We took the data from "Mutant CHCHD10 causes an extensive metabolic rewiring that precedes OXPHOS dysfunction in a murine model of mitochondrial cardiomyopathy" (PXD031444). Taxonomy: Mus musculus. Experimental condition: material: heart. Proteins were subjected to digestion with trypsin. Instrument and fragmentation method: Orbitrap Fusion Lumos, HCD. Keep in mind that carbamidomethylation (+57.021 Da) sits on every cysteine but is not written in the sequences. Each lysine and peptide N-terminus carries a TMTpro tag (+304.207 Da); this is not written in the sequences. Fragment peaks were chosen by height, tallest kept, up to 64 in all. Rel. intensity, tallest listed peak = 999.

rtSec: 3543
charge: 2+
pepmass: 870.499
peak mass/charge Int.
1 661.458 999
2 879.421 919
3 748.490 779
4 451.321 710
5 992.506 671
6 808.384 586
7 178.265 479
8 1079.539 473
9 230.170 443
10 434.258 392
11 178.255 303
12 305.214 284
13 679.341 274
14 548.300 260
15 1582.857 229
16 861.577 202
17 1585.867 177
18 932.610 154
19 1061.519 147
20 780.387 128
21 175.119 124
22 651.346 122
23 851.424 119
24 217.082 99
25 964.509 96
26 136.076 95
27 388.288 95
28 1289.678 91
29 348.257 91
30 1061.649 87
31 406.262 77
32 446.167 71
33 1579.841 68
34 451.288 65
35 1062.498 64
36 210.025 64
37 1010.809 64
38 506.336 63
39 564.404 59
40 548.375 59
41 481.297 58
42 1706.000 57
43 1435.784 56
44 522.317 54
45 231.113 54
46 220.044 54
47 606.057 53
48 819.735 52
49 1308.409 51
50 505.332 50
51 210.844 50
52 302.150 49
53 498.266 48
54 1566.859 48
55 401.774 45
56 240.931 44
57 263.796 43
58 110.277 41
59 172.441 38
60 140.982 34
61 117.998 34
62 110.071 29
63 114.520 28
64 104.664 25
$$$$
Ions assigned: y1 451.321 | y2 564.404 | y3 661.458 | y4 748.490 | y5 861.577 | y6 932.610 | y7 1061.649 | b1 434.258 | b2 548.300 | b3 679.341 | b4 808.384 | b5 879.421 | b6 992.506 | b7 1079.539 | b9 1289.678 | b7-H2O 1061.519 | a1 406.262 | a3 651.346 | a4 780.387 | a5 851.424 | a6 964.509 | tag ion 305.214
Proposed peptide: ENMEAISPLK - confident
Modified residues: only the fixed ones
Chemical formula: C64[13C]14H132N14[15N]4O23S
Calculated monoisotopic mass: 1738.9785 Da
Explained intensity: 67%
Bond coverage: 9 of 9
Protein: Actin-like protein 6A (Actl6a, Q9Z2N8)
Observed mass: 1738.983 Da